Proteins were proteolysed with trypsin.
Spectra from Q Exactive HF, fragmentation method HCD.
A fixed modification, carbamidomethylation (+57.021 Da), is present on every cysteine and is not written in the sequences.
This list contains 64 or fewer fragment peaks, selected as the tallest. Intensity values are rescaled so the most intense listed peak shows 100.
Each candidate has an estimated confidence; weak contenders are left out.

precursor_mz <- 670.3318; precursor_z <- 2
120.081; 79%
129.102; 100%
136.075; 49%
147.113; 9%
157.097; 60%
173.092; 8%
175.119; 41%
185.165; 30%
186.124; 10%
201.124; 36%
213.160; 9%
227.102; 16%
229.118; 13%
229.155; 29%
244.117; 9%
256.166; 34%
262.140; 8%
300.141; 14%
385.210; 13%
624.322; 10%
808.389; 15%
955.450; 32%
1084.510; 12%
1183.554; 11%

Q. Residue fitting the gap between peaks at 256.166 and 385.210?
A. The residue mass of glutamate (E) is 129.043, which matches the gap of 129.044.

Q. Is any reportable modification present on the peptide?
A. Yes, list carbamylation on the N-terminus.

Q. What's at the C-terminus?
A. Lysine, symbol K.

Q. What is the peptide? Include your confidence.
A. (+43.01)-LVEFMTGKEDK - 90%

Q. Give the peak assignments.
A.
- a1, 129.102
- imm(F), 120.081
- b1, 157.097
- internal VE-CO, 201.124
- b2, 256.166
- y8, 955.450
- y7, 808.389
- internal VE, 229.118
- b3, 385.210
- y9, 1084.510
- internal GK, 186.124
- y1, 147.113
- y2, 262.140

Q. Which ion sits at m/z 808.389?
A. The signal at m/z 808.389 corresponds to y7, namely the last 7 residues (MTGKEDK), charge 1+.

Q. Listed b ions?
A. b1, b2 and b3.

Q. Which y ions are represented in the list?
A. y1, y2, y7, y8 and y9.